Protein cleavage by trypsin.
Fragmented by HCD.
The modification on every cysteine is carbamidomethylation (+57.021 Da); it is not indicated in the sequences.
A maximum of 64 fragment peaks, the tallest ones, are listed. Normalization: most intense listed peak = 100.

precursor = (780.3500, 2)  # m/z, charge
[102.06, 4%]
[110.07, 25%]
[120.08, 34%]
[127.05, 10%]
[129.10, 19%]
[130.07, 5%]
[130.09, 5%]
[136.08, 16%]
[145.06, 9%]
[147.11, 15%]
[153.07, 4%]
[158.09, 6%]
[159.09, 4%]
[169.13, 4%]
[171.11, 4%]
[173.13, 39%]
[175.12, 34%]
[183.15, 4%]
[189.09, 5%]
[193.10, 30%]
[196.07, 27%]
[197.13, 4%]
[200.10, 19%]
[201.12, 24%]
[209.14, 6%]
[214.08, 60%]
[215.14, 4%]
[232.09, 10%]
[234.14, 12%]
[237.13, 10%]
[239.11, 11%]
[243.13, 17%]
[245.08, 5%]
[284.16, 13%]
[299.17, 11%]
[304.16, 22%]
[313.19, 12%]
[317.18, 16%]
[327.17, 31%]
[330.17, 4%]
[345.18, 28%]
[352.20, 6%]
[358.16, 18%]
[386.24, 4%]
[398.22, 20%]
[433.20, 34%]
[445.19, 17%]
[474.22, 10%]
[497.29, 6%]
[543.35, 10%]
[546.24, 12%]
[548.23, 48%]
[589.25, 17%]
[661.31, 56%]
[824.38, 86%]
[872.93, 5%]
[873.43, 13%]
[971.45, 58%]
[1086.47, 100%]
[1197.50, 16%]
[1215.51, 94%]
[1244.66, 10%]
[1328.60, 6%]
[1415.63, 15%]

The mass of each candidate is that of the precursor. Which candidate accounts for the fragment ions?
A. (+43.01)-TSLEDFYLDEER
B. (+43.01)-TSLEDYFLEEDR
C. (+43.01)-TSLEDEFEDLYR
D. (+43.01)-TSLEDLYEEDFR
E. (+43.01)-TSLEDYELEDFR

A, peptide (+43.01)-TSLEDFYLDEER. Matched fragment ions of the b and y series: 16 for A, 13 for B, 11 for C, 11 for D and 11 for E.

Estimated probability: 99%
Peak annotations:
- 102.06: immonium E
- 120.08: immonium F
- 136.08: immonium Y
- 145.06: b1
- 158.09: y1-NH3
- 173.13: internal SL-CO
- 175.12: y1
- 201.12: internal SL
- 214.08: b2-H2O
- 215.14: internal LE-CO
- 232.09: b2
- 243.13: internal LE
- 245.08: internal ED
- 304.16: y2
- 317.18: a3
- 327.17: b3-H2O
- 330.17: internal SLE
- 345.18: b3
- 358.16: internal LED
- 433.20: y3
- 445.19: internal SLED
- 474.22: b4
- 548.23: y4
- 589.25: b5
- 661.31: y5
- 824.38: y6
- 971.45: y7
- 1086.47: y8
- 1197.50: y9-H2O
- 1215.51: y9
- 1328.60: y10
- 1415.63: y11